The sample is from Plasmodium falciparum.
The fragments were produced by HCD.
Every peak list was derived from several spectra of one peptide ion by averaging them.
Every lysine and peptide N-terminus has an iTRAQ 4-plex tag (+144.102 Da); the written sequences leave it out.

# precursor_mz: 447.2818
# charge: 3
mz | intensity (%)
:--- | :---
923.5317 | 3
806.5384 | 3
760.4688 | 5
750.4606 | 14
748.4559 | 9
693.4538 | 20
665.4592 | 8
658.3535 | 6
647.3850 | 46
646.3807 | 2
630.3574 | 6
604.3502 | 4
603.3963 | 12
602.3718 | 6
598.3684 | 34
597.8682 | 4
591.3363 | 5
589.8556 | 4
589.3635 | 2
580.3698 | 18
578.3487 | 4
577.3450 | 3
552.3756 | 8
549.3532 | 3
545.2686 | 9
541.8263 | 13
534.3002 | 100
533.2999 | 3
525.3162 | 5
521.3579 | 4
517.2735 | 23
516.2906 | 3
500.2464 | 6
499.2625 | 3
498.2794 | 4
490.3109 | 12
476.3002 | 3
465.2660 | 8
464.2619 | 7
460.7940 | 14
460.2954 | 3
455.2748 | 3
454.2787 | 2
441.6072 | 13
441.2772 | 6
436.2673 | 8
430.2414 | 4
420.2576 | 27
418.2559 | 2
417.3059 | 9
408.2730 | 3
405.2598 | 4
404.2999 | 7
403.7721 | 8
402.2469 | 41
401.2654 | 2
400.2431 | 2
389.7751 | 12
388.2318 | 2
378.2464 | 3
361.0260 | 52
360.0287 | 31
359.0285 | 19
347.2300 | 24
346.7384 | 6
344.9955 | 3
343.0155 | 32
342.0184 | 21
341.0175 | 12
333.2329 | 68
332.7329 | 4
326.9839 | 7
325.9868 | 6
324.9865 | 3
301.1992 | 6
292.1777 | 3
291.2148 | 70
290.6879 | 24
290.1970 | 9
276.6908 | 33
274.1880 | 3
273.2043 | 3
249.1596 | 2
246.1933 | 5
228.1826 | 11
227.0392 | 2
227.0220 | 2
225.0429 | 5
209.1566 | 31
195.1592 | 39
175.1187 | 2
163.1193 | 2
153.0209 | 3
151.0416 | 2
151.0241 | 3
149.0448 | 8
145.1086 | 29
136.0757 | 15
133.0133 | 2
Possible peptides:
1) KYLINEK, near certain
Modifications: only the fixed ones; Formula: C54[13C]9H106N13[15N]3O15; Theoretical neutral mass: 1338.8237 Da; Matched intensity: 47%; Backbone bonds with an ion: 6 of 6; Species: Plasmodium falciparum; Order taken from the database: none
Annotated peaks: {"136.0757": "immonium Y", "145.1086": "intact tag", "209.1566": "b1^2+", "273.2043": "y1-H2O", "274.1880": "y1-NH3", "290.6879": "b2^2+", "291.2148": "y1", "347.2300": "b3^2+", "402.2469": "y2-H2O", "403.7721": "b4^2+", "417.3059": "b1", "420.2576": "y2", "441.2772": "precursor-H2O^3+", "441.6072": "precursor-NH3^3+", "460.7940": "b5^2+", "516.2906": "y3-H2O", "517.2735": "y3-NH3", "525.3162": "b6^2+", "534.3002": "y3", "552.3756": "a2", "580.3698": "b2", "630.3574": "y4-NH3", "647.3850": "y4", "665.4592": "a3", "693.4538": "b3", "760.4688": "y5", "806.5384": "b4", "923.5317": "y6"}